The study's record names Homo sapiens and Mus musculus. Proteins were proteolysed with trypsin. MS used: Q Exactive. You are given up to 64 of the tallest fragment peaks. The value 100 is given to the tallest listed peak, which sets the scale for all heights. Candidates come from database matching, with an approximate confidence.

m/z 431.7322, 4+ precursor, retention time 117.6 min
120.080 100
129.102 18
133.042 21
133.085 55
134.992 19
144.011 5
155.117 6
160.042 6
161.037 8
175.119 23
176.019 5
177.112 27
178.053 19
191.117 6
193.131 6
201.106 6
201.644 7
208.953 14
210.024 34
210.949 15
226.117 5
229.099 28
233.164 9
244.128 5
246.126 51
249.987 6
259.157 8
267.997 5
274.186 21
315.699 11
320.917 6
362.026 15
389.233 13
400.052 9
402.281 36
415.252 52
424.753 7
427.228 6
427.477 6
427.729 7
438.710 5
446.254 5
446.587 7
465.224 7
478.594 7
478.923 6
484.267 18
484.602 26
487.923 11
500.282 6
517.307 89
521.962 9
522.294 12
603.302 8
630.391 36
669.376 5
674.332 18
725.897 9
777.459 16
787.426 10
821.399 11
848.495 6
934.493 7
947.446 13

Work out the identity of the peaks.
{"immonium F": 120.080, "y4": 517.307, "a2": 246.126, "y3": 402.281, "y5": 630.391, "y12^3 13C": 484.602, "y1": 175.119, "y2": 274.186, "a1": 133.042, "y12^3": 484.267, "y6": 777.459, "b8": 947.446, "y6^2": 389.233, "y13^3 13C": 522.294, "y5^2": 315.699, "y12^2": 725.897, "y13^3": 521.962, "y4^2": 259.157, "precursor-17^4 13C": 427.729, "b8-18^2": 465.224, "y7^2": 424.753, "y11^3 13C": 446.587, "y3^2": 201.644, "y4-17": 500.282, "precursor-17^4": 427.477, "precursor-18^4": 427.228, "y7": 848.495, "y3-17^2": 193.131, "b7^2": 438.710, "int. DK": 244.128, "y11^3": 446.254}

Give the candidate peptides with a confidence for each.
C[+57.0215]LNNRFAAFIDKVR 0.99

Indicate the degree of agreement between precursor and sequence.
Referenced to the computed m/z of 431.7320, the error is +0.5 ppm.